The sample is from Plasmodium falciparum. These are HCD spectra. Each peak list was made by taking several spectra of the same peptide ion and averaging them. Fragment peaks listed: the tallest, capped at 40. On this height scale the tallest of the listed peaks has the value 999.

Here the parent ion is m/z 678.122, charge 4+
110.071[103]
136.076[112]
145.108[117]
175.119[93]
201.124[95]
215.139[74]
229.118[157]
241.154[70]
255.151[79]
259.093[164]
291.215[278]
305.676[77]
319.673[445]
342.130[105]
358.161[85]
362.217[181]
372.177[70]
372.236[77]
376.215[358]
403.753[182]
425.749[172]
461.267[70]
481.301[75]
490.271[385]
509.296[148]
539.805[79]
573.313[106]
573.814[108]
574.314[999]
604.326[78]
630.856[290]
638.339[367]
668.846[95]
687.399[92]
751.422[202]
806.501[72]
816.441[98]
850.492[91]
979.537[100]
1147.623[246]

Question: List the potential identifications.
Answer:
1. (+144.10)-VQHEIVEVEEILPEDK(+144.10)NEK(+144.10) (99%)

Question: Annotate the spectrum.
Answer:
- Imm-H, 110.071
- intact tag, 145.108
- internal VE-28, 201.124
- internal VE, 229.118
- b3^2, 255.151
- internal EE, 259.093
- y1, 291.215
- b4^2, 319.673
- internal PED, 342.130
- internal EVE, 358.161
- internal EEI, 372.177
- b2, 372.236
- b5^2, 376.215
- y4^2, 403.753
- b6^2, 425.749
- y5^2, 461.267
- a3, 481.301
- b7^2, 490.271
- b3, 509.296
- b8^2, 539.805
- y7^2, 574.314
- b9^2, 604.326
- y8^2, 630.856
- b4, 638.339
- b10^2, 668.846
- y9^2, 687.399
- b5, 751.422
- y4, 806.501
- y11^2, 816.441
- b6, 850.492
- b7, 979.537
- y7, 1147.623